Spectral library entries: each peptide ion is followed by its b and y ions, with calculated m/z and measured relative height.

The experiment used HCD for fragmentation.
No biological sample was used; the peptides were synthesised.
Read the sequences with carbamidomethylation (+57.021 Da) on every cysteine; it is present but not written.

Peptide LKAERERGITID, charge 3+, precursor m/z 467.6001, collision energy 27
134.045 32 y1
242.186 3 b2
247.129 4 y2
442.259 1 b7^2+
470.770 1 b8^2+
480.267 1 y8^2+
527.312 6 b9^2+
544.788 3 y9^2+
577.836 100 b10^2+
580.307 87 y10^2+
598.367 6 b5
634.378 47 b11^2+
644.354 50 y11^2+

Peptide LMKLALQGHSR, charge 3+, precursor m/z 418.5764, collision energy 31
175.119 14 y1
200.109 8 y3^2+
228.619 6 y4^2+
245.132 7 b2
262.151 21 y2
292.649 6 y5^2+
349.191 15 y6^2+
373.227 13 b3
384.709 16 y7^2+
399.210 18 y3
441.251 22 y8^2+
456.231 100 y4
486.311 8 b4
496.789 13 b9^2+
505.299 49 y9^2+
557.348 14 b5
570.819 14 y10^2+
584.290 65 y5
670.432 5 b6
697.374 49 y6
768.411 93 y7
881.495 65 y8
1009.590 3 y9

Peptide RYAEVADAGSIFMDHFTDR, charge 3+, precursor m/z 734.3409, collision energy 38
175.119 54 y1
290.146 7 y2
310.164 2 b5^2+
338.164 16 y5^2+
345.682 6 b6^2+
391.194 20 y3
395.678 6 y6^2+
403.196 8 b7^2+
438.714 6 b8^2+
461.198 9 y7^2+
467.225 2 b9^2+
510.741 2 b10^2+
520.251 38 b4
534.732 13 y8^2+
538.262 37 y4
619.320 34 b5
675.321 92 y5
690.357 21 b6
790.348 37 y6
805.384 100 b7
876.421 8 b8
921.388 32 y7
933.442 27 b9
1020.474 43 b10
1068.457 44 y8
1133.559 10 b11
1181.541 5 y9
1268.573 2 y10
1280.627 2 b12
1325.594 1 y11
1396.631 1 y12
1526.694 4 b14